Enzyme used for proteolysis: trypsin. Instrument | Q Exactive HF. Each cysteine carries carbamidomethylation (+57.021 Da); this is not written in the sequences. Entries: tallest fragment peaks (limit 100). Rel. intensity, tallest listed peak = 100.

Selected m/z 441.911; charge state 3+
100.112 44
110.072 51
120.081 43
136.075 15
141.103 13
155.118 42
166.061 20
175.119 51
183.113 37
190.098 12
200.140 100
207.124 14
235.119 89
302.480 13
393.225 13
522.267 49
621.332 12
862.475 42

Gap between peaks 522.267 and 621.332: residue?
Delta = 99.065; match: valine (V) (residue mass 99.068).

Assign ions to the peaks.
y1 175.12, y3 393.23, y4 522.27, y5 621.33, y7 862.48, a2 200.14, internal PH-28 207.12, internal PH 235.12, Imm-H 110.07, Imm-F 120.08

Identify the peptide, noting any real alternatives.
NLPHQLVEAFR
Match confidence: 99%
Other contenders: none

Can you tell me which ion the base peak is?
The ion a2 gives the peak at m/z 200.140; it corresponds to the first 2 residues (NL), charge 1+, minus CO.